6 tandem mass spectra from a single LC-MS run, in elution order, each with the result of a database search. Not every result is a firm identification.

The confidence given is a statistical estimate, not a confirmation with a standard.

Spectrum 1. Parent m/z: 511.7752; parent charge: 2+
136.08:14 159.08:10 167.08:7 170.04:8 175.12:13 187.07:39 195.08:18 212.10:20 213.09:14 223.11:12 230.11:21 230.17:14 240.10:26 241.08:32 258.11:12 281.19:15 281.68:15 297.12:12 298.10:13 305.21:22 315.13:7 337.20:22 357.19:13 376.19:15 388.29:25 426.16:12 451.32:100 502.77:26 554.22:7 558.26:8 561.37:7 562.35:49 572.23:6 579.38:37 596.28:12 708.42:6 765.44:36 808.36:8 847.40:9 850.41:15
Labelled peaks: y1 +K(tmtpro) at 451.32, y2 +Q at 579.38, y3 +E at 708.42, y4 +G at 765.44, b2 +EG at 187.07, b3 +A at 258.11, b4 +G at 315.13, b6 +EQ at 572.23, y2-H2O at 561.37, y2-NH3 at 562.35, b3-H2O at 240.10, b4-H2O at 297.12, b5-H2O at 426.16, b6-H2O at 554.22, a2 at 159.08, a3 at 230.11, precursor-H2O 2+ at 502.77, intact tag at 305.21
Best hit: EGAGEQK(tmtpro) (confident)

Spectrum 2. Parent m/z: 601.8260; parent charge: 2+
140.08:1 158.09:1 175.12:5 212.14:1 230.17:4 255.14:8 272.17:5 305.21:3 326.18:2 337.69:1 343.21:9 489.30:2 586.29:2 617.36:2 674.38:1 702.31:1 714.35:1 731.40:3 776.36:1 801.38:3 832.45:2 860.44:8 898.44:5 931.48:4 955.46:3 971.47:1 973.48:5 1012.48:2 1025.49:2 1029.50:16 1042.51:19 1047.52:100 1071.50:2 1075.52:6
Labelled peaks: y1 +R at 175.12, y2 +P at 272.17, y3 +A at 343.21, y6 +GGE at 586.29, y7 +Q at 714.35, y8 +S at 801.38, b2 +(tmtpro)-PS at 489.30, b3 +Q at 617.36, b4 +G at 674.38, b5 +G at 731.40, b6 +E at 860.44, b7 +A at 931.48, y1-NH3 at 158.09, y2-NH3 at 255.14, y3-NH3 at 326.18, a6 at 832.45, intact tag at 305.21
Best hit: (tmtpro)-PSQGGEAPR (confident)

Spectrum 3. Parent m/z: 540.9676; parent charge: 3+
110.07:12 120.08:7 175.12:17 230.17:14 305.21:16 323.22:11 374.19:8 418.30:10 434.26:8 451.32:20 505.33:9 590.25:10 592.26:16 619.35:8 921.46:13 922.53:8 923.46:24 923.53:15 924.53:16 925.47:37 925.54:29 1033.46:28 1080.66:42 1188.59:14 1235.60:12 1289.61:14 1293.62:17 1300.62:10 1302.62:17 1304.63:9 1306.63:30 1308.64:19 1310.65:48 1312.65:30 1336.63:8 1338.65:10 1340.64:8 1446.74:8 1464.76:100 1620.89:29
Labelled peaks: no assignments
Best hit: no peptide assigned

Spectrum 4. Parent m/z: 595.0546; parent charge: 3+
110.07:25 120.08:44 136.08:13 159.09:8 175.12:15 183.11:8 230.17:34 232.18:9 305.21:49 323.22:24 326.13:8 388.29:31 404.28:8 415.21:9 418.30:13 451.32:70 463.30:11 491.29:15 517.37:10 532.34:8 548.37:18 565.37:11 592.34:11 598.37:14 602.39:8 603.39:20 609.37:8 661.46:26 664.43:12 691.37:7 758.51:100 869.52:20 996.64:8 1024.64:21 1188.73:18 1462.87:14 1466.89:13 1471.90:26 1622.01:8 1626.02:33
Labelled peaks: y1 +K(tmtpro) at 451.32, y3 +PI at 661.46, y4 +P at 758.51, b1 +(tmtpro)-W at 491.29, b2 +T at 592.34, b3 +K(tmtpro) at 1024.64, a1 at 463.30, a3 at 996.64, immonium W at 159.09, intact tag at 305.21
Best hit: (tmtpro)-WTK(tmtpro)PPIK(tmtpro) as its M+1 isotope (confident)

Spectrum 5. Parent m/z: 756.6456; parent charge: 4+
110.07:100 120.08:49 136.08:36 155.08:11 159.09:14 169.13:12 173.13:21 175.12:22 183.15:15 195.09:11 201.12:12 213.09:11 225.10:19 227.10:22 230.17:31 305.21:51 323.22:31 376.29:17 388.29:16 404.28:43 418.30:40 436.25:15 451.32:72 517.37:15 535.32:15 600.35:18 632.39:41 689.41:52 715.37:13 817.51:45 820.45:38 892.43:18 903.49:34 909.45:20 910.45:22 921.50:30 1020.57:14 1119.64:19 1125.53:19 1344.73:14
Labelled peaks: b1 +(tmtpro)-V at 404.28, b2 +L at 517.37, b3 +D at 632.39, b4 +G at 689.41, b5 +M at 820.45, b6 +T at 921.50, b7 +V at 1020.57, b8 +V at 1119.64, y8-H2O at 892.43, b6-H2O at 903.49, a1 at 376.29, int TV-CO at 173.13, int GH at 195.09, int TV at 201.12, int HS at 225.10, immonium H at 110.07, intact tag at 305.21
Best hit: (tmtpro)-VLDGMTVVHSIELQATDGHDRPLTD (fairly confident)

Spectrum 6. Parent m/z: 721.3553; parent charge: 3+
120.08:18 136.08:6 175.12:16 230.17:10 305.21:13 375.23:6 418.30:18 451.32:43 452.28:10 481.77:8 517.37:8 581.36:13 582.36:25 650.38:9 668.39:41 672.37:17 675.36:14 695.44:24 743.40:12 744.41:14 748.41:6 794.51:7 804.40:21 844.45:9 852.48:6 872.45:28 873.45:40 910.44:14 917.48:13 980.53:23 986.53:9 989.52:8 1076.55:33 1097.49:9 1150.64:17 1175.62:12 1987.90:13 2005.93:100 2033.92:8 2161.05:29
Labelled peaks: y1 +R at 175.12, y3 +SL at 375.23, y7 at 910.44, b1 +(tmtpro)-I at 418.30, b2 +V at 517.37, immonium F at 120.08, intact tag at 305.21
Best hit: (tmtpro)-IVPEGEWDQFMESLR + a sodium ion in place of a proton (+21.982 Da) (site open) (tentative)

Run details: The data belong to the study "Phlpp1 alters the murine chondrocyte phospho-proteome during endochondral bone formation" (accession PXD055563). Origin (species): Mus musculus. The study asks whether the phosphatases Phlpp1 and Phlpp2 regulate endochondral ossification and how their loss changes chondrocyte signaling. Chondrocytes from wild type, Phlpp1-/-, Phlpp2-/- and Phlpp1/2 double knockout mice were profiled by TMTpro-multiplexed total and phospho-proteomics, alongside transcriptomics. Sample conditions: material: chondrocytes; extract: total protein (unenriched); fraction: 03. Digestion: trypsin. Instrument of acquisition: Orbitrap Fusion Lumos.